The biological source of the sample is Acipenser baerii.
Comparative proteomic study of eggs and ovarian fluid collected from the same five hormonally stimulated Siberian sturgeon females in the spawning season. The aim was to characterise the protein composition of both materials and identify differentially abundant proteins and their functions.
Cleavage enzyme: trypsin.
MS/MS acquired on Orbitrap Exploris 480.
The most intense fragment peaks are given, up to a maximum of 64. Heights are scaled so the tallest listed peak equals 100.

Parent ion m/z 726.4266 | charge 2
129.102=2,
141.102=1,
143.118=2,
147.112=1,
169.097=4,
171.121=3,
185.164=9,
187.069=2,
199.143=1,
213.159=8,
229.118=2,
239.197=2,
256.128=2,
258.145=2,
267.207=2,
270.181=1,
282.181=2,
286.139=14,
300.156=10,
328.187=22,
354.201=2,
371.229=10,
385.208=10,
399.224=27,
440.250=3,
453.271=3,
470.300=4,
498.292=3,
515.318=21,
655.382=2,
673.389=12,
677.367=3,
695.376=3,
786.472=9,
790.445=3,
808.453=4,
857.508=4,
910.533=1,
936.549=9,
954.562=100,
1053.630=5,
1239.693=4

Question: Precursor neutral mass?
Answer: The value is 1450.839 Da, the product of (m/z − 1.00728) and 2.

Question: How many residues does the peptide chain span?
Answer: 15 residues long.

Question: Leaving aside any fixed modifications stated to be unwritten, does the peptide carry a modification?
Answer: No modifications to list.

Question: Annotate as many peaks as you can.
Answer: 147.11 y1 +K | 515.32 y5 | 673.39 y7 +GT | 786.47 y8 +I | 857.51 y9 +A | 954.56 y10 +P | 1053.63 y11 +V | 1239.69 y13 +DA | 213.16 b2 +VL | 328.19 b3 +D | 399.22 b4 +A | 498.29 b5 +V | 129.10 y1-H2O | 655.38 y7-H2O | 936.55 y10-H2O | 185.16 a2 | 371.23 a4 | 470.30 a5 | 141.10 internal-PA-CO | 169.10 internal-PA | 187.07 internal-DA | 229.12 internal-LD | 256.13 internal-GTP | 282.18 internal-PAI | 286.14 internal-DAV | 300.16 internal-LDA | 440.25 internal-PAIGT

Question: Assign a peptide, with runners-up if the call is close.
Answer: VLDAVPAIGTPSALK
Conf.: 0.99
Also possible: none found

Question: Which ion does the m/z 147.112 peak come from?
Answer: The m/z 147.112 peak is y1, meaning the last residue (K), charge 1+.

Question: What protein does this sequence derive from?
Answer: Guanylate cyclase (EOD39_8564, A0A662YZ26, Acipenser ruthenus), residues 1646 to 1660; number of other genes with the same peptide: 1.

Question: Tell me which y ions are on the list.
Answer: y1, y5, y7, y8, y9, y10, y11 and y13.